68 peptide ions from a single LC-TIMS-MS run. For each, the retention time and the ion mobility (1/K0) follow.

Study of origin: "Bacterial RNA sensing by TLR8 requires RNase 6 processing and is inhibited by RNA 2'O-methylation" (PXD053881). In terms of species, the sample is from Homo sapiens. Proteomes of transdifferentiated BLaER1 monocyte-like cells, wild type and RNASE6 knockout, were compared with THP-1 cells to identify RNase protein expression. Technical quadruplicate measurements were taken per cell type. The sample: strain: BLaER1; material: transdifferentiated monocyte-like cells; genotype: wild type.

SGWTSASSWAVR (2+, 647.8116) RT 52.9 min; 1/K0 = 0.931
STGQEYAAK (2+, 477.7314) RT 4.5 min; 1/K0 = 0.796
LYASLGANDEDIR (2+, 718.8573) RT 43.6 min; 1/K0 = 1.019
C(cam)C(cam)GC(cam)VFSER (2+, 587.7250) RT 18.6 min; 1/K0 = 0.885
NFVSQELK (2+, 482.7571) RT 31.1 min; 1/K0 = 0.828
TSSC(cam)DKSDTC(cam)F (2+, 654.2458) RT 11.2 min; 1/K0 = 0.911
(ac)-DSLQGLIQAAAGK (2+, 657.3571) RT 44.2 min; 1/K0 = 0.945
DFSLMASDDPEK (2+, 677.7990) RT 54.7 min; 1/K0 = 0.966
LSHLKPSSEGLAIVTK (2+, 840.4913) RT 33.1 min; 1/K0 = 1.098
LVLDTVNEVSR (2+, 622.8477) RT 46.8 min; 1/K0 = 0.926
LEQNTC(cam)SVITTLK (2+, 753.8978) RT 44.3 min; 1/K0 = 1.028
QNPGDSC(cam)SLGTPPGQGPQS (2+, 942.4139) RT 32.2 min; 1/K0 = 1.111
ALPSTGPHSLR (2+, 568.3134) RT 15.0 min; 1/K0 = 0.899
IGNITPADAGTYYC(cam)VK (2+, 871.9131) RT 54.2 min; 1/K0 = 1.078
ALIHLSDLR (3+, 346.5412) RT 44.4 min; 1/K0 = 0.747
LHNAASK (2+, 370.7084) RT 5.4 min; 1/K0 = 0.725
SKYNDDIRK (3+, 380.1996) RT 3.0 min; 1/K0 = 0.696
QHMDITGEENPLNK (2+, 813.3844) RT 33.8 min; 1/K0 = 1.033
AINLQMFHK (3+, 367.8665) RT 45.3 min; 1/K0 = 0.714
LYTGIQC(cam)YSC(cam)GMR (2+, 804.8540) RT 47.4 min; 1/K0 = 1.025
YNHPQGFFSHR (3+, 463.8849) RT 15.4 min; 1/K0 = 0.749
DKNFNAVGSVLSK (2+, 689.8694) RT 41.0 min; 1/K0 = 0.962
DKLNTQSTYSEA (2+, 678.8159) RT 17.2 min; 1/K0 = 0.939
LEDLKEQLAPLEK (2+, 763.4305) RT 51.8 min; 1/K0 = 1.022
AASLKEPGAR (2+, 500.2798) RT 7.1 min; 1/K0 = 0.808
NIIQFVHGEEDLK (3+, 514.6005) RT 7.9 min; 1/K0 = 0.797
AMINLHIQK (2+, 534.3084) RT 34.3 min; 1/K0 = 0.880
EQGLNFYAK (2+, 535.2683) RT 35.2 min; 1/K0 = 0.885
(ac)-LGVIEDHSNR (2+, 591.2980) RT 25.6 min; 1/K0 = 0.921
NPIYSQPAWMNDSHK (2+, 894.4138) RT 44.2 min; 1/K0 = 1.076
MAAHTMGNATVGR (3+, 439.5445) RT 9.4 min; 1/K0 = 0.786
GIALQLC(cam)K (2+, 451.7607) RT 38.9 min; 1/K0 = 0.797
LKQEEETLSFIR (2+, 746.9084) RT 45.6 min; 1/K0 = 1.013
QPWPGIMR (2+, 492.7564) RT 49.1 min; 1/K0 = 0.809
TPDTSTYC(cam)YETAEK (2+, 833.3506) RT 24.7 min; 1/K0 = 1.032
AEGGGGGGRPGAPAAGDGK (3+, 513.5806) RT 6.1 min; 1/K0 = 0.714
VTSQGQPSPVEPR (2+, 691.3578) RT 12.9 min; 1/K0 = 0.943
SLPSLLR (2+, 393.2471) RT 46.2 min; 1/K0 = 0.756
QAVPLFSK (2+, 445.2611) RT 37.8 min; 1/K0 = 0.830
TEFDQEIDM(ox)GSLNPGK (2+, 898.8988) RT 51.7 min; 1/K0 = 1.073
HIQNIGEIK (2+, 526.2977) RT 14.2 min; 1/K0 = 0.901
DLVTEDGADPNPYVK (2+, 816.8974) RT 48.5 min; 1/K0 = 1.027
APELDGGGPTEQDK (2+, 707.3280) RT 16.8 min; 1/K0 = 0.953
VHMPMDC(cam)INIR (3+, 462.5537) RT 48.6 min; 1/K0 = 0.758
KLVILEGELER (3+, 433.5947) RT 49.5 min; 1/K0 = 0.760
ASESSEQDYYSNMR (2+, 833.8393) RT 24.8 min; 1/K0 = 1.021
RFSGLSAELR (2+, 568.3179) RT 43.1 min; 1/K0 = 0.891
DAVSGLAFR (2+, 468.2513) RT 45.6 min; 1/K0 = 0.801
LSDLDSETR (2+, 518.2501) RT 13.7 min; 1/K0 = 0.868
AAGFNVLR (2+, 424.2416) RT 35.4 min; 1/K0 = 0.777
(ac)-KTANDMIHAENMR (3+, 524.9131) RT 21.1 min; 1/K0 = 0.849
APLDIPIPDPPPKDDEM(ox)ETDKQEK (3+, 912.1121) RT 53.9 min; 1/K0 = 0.974
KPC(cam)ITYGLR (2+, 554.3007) RT 21.2 min; 1/K0 = 0.883
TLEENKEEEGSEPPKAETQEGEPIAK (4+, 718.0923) RT 20.7 min; 1/K0 = 0.972
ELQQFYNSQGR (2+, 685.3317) RT 30.0 min; 1/K0 = 0.946
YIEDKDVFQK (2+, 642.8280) RT 24.7 min; 1/K0 = 0.959
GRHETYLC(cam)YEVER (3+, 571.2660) RT 24.1 min; 1/K0 = 0.838
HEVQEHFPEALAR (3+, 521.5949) RT 26.6 min; 1/K0 = 0.857
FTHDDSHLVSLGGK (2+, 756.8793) RT 25.1 min; 1/K0 = 1.023
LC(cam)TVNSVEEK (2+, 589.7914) RT 15.1 min; 1/K0 = 0.892
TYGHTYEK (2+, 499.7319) RT 3.1 min; 1/K0 = 0.812
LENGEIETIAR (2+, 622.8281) RT 34.7 min; 1/K0 = 0.902
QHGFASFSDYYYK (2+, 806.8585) RT 51.0 min; 1/K0 = 1.060
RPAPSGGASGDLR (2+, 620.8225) RT 7.1 min; 1/K0 = 0.910
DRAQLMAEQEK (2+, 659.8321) RT 11.1 min; 1/K0 = 0.948
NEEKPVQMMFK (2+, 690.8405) RT 33.4 min; 1/K0 = 0.975
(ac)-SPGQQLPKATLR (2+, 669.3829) RT 37.8 min; 1/K0 = 0.961
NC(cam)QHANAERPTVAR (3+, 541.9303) RT 6.2 min; 1/K0 = 0.816